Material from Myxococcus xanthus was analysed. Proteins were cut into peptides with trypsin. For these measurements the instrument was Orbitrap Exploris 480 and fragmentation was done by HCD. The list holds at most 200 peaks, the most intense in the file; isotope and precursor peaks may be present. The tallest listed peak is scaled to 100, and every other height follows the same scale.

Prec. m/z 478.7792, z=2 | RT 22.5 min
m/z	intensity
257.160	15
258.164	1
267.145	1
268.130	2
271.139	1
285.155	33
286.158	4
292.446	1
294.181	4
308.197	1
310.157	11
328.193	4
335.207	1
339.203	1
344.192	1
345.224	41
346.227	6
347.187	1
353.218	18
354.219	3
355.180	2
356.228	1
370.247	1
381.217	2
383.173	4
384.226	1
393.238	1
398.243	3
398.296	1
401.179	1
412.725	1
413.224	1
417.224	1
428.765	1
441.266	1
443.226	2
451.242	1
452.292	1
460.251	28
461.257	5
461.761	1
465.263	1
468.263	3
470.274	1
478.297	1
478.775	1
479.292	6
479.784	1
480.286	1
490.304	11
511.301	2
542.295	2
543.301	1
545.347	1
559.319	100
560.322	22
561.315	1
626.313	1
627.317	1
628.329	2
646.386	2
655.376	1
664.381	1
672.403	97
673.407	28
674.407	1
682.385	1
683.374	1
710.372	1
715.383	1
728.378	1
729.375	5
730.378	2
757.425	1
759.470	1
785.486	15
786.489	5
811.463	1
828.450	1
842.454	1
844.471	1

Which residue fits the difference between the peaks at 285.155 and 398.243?
The gap is 113.088, which matches leucine or isoleucine (L/I), residue mass 113.084.

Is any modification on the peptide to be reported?
Nope.

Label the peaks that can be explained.
345.224 (y(3) +LGR), 460.251 (y(4) +D), 559.319 (y(5) +V), 672.403 (y(6) +I), 785.486 (y(7) +I), 285.155 (b(3) +GNI), 398.243 (b(4) +I), 443.226 (y(4)-NH3), 542.295 (y(5)-NH3), 655.376 (y(6)-NH3), 441.266 (y(8)-H2O++), 267.145 (b(3)-H2O), 268.130 (b(3)-NH3), 381.217 (b(4)-NH3), 257.160 (a(3)), 370.247 (a(4)), 258.164 (a(3) isotope), 286.158 (b(3) isotope), 346.227 (y(3) isotope), 461.257 (y(4) isotope), 543.301 (y(5)-NH3 isotope), 560.322 (y(5) isotope), 673.407 (y(6) isotope), 674.407 (y(6) 2nd isotope), 786.489 (y(7) isotope)

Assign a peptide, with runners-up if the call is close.
GNIIVDLGR - 0.99